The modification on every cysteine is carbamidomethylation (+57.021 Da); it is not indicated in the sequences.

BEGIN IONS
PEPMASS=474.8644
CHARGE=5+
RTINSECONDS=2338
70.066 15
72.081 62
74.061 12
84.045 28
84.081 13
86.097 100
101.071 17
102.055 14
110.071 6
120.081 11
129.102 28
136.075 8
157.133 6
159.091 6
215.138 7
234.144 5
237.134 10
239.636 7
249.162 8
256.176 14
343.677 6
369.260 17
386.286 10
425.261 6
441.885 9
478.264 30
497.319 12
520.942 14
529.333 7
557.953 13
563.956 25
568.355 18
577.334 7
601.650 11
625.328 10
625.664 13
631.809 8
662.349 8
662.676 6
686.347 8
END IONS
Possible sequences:
  RVLQALEGLKMVEKDQDGGRK - good, 90%
Mods: none; Molecular formula: C100H176N32O32S; Error: +0.3 ppm; Bonds covered: 8 of 20; Organism: Homo sapiens; Observed mass: 2369.286 Da
Labelled peaks: 86.097 [Imm-L/I]; 72.081 [Imm-V]; 84.045 [Imm-E-H2O]; 129.102 [y1-H2O+]; 563.956 [y15+++]; 568.355 [b5+]; 101.071 [Imm-Q]; 369.260 [b3+]; 102.055 [Imm-E]; 256.176 [b2+]; 520.942 [y14+++]; 84.081 [Imm-K-NH3]; 625.664 [y17+++ 13C]; 497.319 [b4+]; 74.061 [y1++]; 601.650 [y16+++]; 120.081 [b2-NH3++]; 625.328 [y17+++]; 631.809 [y11++]; 249.162 [b4++]

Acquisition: The biological material was derived from Homo sapiens. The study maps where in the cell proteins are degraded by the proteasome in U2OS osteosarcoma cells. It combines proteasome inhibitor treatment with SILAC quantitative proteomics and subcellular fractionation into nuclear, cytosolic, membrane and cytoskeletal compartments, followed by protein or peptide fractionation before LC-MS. Experimental condition: strain: U2OS; material: cells; method: SILAC labelling, Q Exactive. Proteins were cut into peptides with trypsin. Note that fragmentation was by HCD.